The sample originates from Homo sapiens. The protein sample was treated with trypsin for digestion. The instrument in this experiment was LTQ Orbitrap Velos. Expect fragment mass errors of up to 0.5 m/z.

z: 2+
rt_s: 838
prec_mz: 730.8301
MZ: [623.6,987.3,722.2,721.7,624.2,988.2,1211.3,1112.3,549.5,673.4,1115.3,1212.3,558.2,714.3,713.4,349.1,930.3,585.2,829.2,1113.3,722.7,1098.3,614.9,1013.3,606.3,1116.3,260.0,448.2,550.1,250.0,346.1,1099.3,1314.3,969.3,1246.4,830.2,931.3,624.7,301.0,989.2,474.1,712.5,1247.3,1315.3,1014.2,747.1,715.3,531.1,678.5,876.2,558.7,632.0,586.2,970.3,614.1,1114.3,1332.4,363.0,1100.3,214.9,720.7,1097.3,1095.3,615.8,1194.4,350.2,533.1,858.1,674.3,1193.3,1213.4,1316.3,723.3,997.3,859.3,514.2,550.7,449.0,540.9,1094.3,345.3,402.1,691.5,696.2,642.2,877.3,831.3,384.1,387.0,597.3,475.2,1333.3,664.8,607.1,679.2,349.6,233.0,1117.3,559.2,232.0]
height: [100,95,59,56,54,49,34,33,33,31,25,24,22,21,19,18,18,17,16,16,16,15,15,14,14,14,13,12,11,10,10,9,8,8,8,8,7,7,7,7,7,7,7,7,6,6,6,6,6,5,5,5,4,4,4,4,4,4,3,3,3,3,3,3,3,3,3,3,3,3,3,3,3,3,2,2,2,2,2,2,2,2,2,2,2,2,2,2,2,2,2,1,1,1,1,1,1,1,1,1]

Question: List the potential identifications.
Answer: DVMQGTDEHVVCK
Confidence: 0.99

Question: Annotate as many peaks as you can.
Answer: {"214.9": "b2", "232.0": "y2-H2O", "250.0": "y2", "346.1": "b3", "349.1": "y3", "448.2": "y4", "449.0": "y4 13C", "474.1": "b4", "475.2": "b4 13C", "514.2": "b5-NH3", "531.1": "b5", "558.2": "y10++", "585.2": "y5", "586.2": "y5 13C", "606.3": "b11++", "614.1": "b6-H2O", "623.6": "y11++", "632.0": "b6", "673.4": "y12++", "696.2": "y6-H2O", "714.3": "y6", "715.3": "y6 13C", "721.7": "prec-H2O++", "747.1": "b7", "829.2": "y7", "830.2": "y7 13C", "876.2": "b8", "877.3": "b8 13C", "930.3": "y8", "931.3": "y8 13C", "969.3": "y9-H2O", "987.3": "y9", "988.2": "y9 13C", "1013.3": "b9", "1014.2": "b9 13C", "1094.3": "b10-H2O", "1095.3": "b10-NH3", "1098.3": "y10-NH3", "1099.3": "y10-NH3 13C", "1112.3": "b10", "1113.3": "b10 13C", "1115.3": "y10", "1116.3": "y10 13C", "1193.3": "b11-H2O", "1194.4": "b11-NH3", "1211.3": "b11", "1212.3": "b11 13C", "1246.4": "y11", "1247.3": "y11 13C", "1314.3": "b12", "1315.3": "b12 13C"}

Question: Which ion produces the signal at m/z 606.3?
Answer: The annotation at m/z 606.3 is b11++, which stands for the first 11 residues (DVMQGTDEHVV), charge 2+.